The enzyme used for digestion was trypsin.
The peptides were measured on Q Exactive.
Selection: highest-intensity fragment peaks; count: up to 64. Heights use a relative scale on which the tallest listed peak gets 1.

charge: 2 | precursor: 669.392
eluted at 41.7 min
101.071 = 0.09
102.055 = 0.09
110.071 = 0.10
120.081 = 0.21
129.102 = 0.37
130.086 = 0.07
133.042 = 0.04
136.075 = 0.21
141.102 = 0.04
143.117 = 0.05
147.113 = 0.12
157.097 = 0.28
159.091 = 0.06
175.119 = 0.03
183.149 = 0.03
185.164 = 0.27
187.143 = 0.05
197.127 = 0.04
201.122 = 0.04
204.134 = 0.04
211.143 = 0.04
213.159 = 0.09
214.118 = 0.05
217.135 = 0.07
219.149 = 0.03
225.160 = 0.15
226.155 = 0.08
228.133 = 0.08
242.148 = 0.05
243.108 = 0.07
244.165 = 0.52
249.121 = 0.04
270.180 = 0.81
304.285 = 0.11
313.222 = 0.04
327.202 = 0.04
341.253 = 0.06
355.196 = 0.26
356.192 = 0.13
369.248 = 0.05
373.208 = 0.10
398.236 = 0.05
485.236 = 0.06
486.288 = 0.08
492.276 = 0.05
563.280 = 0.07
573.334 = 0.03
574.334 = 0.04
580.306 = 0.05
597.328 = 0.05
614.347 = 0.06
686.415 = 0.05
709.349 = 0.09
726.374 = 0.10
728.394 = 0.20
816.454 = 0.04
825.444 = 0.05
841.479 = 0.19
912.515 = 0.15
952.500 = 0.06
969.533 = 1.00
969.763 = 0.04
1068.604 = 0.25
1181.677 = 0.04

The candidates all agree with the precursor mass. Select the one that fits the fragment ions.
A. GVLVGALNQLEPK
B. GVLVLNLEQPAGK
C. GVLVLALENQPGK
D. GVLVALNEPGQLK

It is A, GVLVGALNQLEPK. The counts of b and y ions that match are 14 for A, 8 for B, 8 for C and 7 for D.

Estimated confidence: very strong, 99%
Ions assigned:
101.071 Q immonium
102.055 E immonium
129.102 a2
130.086 y1-NH3
147.113 y1
157.097 b2
185.164 internal VL-CO
213.159 internal VL
226.155 y2-H2O
228.133 internal LN
242.148 internal QL
243.108 internal NQ
244.165 y2
270.180 b3
341.253 a4
355.196 y3-H2O
356.192 y6-NH3²⁺
369.248 b4
373.208 y3
485.236 internal NQLE
486.288 y4
597.328 y5-NH3
614.347 y5
728.394 y6
841.479 y7
912.515 y8
952.500 y9-NH3
969.533 y9
1068.604 y10
1181.677 y11